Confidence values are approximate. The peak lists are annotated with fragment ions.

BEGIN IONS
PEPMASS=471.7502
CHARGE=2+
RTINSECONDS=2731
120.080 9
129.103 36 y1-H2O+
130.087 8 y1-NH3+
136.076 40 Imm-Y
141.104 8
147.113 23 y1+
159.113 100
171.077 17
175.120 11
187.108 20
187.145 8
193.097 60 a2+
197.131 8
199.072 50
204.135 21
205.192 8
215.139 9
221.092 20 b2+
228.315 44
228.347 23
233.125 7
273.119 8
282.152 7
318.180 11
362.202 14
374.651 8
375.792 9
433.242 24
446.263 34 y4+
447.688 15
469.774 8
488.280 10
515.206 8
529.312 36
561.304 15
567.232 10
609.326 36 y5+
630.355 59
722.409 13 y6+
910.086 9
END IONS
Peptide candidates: {"GYLYPTTK": 0.95}
Precursor error: +0.0 ppm
Source protein: Serralysin (NCTC10529_01671, A0AAX2J4U5)
Location: 486-493
Neutral mass: 941.486 Da

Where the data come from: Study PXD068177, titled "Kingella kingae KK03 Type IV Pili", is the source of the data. Source organism: Kingella kingae PYKK081. Sample details: strain: KK03; genotype: wild type; material: purified type IV pili; medium: chocolate agar. Digestion of the proteins employed trypsin. Instrument = Orbitrap Exploris 480.